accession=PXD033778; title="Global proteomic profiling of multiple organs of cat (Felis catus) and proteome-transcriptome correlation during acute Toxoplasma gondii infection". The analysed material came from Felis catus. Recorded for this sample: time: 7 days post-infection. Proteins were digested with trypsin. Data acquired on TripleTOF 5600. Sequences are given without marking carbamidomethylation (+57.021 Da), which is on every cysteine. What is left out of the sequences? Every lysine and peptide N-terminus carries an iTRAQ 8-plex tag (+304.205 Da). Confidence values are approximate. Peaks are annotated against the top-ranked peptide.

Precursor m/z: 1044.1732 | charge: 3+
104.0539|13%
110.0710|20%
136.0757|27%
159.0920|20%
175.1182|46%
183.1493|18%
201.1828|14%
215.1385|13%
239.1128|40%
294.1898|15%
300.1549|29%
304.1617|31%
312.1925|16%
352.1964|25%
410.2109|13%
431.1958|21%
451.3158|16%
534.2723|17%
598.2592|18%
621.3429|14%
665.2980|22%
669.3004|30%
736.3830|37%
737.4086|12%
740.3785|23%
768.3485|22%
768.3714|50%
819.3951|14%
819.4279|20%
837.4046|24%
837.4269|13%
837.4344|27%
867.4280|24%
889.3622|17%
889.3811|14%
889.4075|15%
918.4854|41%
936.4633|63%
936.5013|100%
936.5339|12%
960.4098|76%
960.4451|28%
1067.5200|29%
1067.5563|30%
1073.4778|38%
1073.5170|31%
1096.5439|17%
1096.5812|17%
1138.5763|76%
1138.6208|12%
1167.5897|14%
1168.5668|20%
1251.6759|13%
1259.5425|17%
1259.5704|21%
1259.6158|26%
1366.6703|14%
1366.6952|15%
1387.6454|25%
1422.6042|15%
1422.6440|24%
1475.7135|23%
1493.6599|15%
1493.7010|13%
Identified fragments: y1 (175.1182) | y2 (304.1617) | y5 (665.2980) | y7 (889.3811) | y8 (960.4098) | y9 (1073.5170) | y10 (1259.5704) | y11 (1422.6440) | y12 (1493.7010) | b3 (621.3429) | b4 (736.3830) | b5 (837.4269) | b6 (936.5013) | b7 (1067.5200) | b8 (1138.5763) | b9 (1251.6759) | b10 (1366.6703) | b5-18 (819.4279) | b6-18 (918.4854) | internal HT (239.1128) | internal ALD (300.1549) | internal MALD (431.1958) | internal AYWI (534.2723) | imm M (104.0539) | imm H (110.0710) | imm Y (136.0757) | imm W (159.0920)
Plausible peptides:
- STQDTVMALDALSAYWIASHTMEER [99%]
Calculated mass: 3129.5054 Da
Matched intensity: 51%
Protein match: C4a anaphylatoxin (A0ABI7YU38)
Protein positions: 1405-1429